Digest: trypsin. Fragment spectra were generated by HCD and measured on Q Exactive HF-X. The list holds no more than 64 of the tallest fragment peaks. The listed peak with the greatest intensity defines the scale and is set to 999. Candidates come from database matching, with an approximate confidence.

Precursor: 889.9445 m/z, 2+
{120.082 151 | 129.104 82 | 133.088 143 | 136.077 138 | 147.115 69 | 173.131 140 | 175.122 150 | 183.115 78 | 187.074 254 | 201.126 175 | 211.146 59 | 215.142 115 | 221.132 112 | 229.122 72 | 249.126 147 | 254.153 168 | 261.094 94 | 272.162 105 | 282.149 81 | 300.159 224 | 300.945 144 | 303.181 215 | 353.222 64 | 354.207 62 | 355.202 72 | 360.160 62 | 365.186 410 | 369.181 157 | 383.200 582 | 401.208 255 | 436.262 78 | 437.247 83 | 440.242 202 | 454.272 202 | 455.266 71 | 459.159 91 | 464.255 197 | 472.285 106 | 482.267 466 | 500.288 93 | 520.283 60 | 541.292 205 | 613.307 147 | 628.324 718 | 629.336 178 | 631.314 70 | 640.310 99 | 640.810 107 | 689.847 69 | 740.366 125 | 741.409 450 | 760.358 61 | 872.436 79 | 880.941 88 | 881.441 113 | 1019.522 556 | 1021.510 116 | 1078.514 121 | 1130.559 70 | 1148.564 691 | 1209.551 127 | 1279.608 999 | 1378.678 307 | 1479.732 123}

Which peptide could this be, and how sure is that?
1) EGLTVMEMFISTHGAR (0.99)

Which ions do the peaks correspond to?
m/z 120.082: F immonium
m/z 173.131: int(TV-CO)
m/z 175.122: y1
m/z 183.115: int(TV-H2O)
m/z 187.074: b2
m/z 201.126: int(TV)
m/z 215.142: int(LT)
m/z 261.094: int(ME)
m/z 272.162: a3
m/z 282.149: b3-H2O
m/z 300.159: b3
m/z 303.181: y3
m/z 360.160: int(VME)
m/z 383.200: b4-H2O
m/z 401.208: b4
m/z 440.242: y4
m/z 482.267: b5-H2O
m/z 541.292: y5
m/z 613.307: b6-H2O
m/z 628.324: y6
m/z 631.314: b6
m/z 640.310: y11++
m/z 640.810: y11++ isotope
m/z 689.847: y12++
m/z 740.366: y13++
m/z 741.409: y7
m/z 760.358: b7
m/z 880.941: prec-H2O++
m/z 881.441: prec-H2O++ isotope
m/z 1019.522: y9
m/z 1130.559: y10-H2O
m/z 1148.564: y10
m/z 1279.608: y11
m/z 1378.678: y12
m/z 1479.732: y13